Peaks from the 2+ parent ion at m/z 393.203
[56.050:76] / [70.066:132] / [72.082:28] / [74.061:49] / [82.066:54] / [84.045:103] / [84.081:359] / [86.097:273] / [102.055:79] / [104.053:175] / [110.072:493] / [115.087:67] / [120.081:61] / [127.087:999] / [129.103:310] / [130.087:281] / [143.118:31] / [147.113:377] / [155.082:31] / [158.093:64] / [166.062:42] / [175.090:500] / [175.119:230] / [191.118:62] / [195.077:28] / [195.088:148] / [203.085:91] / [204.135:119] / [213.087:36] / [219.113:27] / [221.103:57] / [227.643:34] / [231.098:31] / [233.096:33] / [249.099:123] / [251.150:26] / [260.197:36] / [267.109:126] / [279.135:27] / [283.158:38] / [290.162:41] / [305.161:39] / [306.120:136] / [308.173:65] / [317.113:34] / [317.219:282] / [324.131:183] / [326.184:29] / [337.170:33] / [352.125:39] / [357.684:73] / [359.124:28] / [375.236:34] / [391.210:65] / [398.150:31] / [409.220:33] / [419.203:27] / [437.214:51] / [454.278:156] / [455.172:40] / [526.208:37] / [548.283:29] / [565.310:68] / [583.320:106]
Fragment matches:
147.11 y1 +K
260.20 y2 +L
317.22 y3 +G
454.28 y4 +H
227.64 y4^2
583.32 y5 +E
357.68 y6^2 +M
203.09 b2 +AM
526.21 b5 +EHG
129.10 y1-18
130.09 y1-17
565.31 y5-18
283.16 y5-18^2
175.09 a2
195.09 int. HG
249.10 int. EH-18
267.11 int. EH
306.12 int. EHG-18
308.17 int. HGL
324.13 int. EHG
398.15 int. MEH
437.21 int. EHGL
455.17 int. MEHG
84.05 imm. E-18
84.08 imm. K-17
86.10 imm. L/I
102.06 imm. E
104.05 imm. M
110.07 imm. H
Peptide: AMEHGLK
Match confidence: firm
Mods: none
Theoretical neutral mass: 784.3902 Da
Intensity explained: 64%
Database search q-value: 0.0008
Protein: Small ribosomal subunit protein uS11 (rpsK, P66356)
Position in protein: 74-80
Taxon: Staphylococcus aureus
Observed mass: 784.391 Da

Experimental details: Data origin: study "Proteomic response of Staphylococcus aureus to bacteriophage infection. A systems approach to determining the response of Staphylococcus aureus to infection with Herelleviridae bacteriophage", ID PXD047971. Sample: Staphylococcus aureus. Sample conditions: strain: SA191REV (sequence type 239); material: cells; medium: LB. Peptides were generated by digestion with trypsin. The measurements were made on Q Exactive HF.